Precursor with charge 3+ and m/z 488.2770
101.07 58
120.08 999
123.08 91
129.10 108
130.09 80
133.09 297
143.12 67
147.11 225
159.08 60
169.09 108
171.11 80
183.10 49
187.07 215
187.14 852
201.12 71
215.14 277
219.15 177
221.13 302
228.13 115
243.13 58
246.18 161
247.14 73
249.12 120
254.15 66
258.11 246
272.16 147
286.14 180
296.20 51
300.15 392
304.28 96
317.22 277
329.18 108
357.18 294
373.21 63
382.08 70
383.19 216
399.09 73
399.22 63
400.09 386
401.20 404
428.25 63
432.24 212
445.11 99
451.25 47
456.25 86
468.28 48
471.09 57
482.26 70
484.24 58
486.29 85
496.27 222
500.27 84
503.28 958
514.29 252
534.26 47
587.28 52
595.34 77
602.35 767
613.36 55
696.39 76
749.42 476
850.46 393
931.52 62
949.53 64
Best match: TLGEIVTFVADAVK
ID confidence: very high, 99%
Could also be: none
Mods: none | Molecular formula: C67H111N15O21 | Calculated monoisotopic mass: 1461.8079 Da | Bonds covered: 12 of 13 | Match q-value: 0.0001 | Source protein: Pyrophosphate--fructose 6-phosphate 1-phosphotransferase (TGGT1_226960, A0A125YKV5) | Position in protein: 915-928 | Precursor neutral mass: 1461.809 Da | Residues whose order the peaks leave open: T1-L2
Assignments: {"147.11": "y_1", "246.18": "y_2", "317.22": "y_3", "432.24": "y_4", "503.28": "y_5", "602.35": "y_6", "749.42": "y_7", "850.46": "y_8", "949.53": "y_9", "215.14": "b_2", "272.16": "b_3", "401.20": "b_4", "514.29": "b_5", "613.36": "b_6", "129.10": "y_1-H2O", "130.09": "y_1-NH3", "931.52": "y_9-H2O", "254.15": "b_3-H2O", "383.19": "b_4-H2O", "496.27": "b_5-H2O", "595.34": "b_6-H2O", "696.39": "b_7-H2O", "187.14": "a_2", "373.21": "a_4", "486.29": "a_5", "143.12": "int. LG-CO", "159.08": "int. GE-CO", "171.11": "int. LG", "187.07": "int. GE", "201.12": "int. VT", "219.15": "int. FV-CO", "221.13": "int. TF-CO", "243.13": "int. EI", "247.14": "int. FV", "249.12": "int. TF", "258.11": "int. ADA", "286.14": "int. VAD", "300.15": "int. LGE", "357.18": "int. VADA", "399.22": "int. GEIV", "120.08": "immonium F"}

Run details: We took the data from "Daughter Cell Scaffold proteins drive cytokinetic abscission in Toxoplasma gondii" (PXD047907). The biological source of the sample is Toxoplasma gondii GT1. Sample details: material: tachyzoites. Proteolytic enzyme: trypsin. Acquisition instrument: Q Exactive.